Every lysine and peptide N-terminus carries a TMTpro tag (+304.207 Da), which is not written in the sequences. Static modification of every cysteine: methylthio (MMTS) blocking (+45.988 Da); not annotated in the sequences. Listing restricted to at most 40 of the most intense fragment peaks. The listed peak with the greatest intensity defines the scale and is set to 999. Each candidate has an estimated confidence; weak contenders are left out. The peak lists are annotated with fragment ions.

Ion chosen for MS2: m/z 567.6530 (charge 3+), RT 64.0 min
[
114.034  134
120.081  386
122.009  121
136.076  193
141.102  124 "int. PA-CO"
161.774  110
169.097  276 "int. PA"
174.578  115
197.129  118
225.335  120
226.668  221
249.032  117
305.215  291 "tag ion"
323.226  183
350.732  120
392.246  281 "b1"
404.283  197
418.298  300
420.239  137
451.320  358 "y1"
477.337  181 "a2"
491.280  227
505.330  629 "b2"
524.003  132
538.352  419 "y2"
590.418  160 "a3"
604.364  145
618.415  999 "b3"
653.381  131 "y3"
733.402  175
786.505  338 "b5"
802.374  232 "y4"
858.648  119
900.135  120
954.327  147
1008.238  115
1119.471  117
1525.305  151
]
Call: SLLPALCDSK (confidence 99%)
Modified residues: only the fixed ones
Molecular formula: C62[13C]14H131N13[15N]4O21S2
Calculated mass: 1699.9498 Da
Bond coverage: 8 of 9
Protein's organism: Homo sapiens
Observed mass: 1699.937 Da
Cleavage: one end was not made by the enzyme

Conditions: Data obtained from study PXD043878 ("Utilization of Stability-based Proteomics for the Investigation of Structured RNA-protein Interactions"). Sample origin: Homo sapiens. Protein digestion was performed with trypsin. Run on Orbitrap Exploris 480, fragmented with HCD.